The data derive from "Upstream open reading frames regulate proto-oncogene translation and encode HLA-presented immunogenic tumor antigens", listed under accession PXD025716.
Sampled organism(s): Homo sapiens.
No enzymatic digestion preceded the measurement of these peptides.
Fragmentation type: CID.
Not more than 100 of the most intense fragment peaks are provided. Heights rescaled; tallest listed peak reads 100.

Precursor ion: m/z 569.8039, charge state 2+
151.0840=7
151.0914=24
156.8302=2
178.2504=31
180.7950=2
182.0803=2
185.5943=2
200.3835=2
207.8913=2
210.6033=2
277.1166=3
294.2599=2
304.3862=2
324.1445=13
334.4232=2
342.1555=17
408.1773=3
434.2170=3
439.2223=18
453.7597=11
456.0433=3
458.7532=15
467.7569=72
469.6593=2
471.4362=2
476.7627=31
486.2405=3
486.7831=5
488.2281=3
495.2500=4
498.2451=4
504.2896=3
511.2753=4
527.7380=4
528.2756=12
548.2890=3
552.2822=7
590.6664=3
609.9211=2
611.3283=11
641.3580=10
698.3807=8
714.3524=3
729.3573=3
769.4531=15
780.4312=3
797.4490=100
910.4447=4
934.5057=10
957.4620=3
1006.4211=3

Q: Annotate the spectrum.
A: y2 = 342.1555; y4 = 498.2451; y5 = 611.3283; b4 = 528.2756; b5 = 641.3580; b6 = 698.3807; b7 = 797.4490; b8 = 934.5057; b8 2+ = 467.7569; y2-H2O = 324.1445; b8-H2O 2+ = 458.7532; a7 = 769.4531

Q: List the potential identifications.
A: {"RELEIGVHW": 0.99}

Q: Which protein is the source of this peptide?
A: Serine/threonine-protein kinase N3 (PKN3, Q6P5Z2), residues 366 to 374.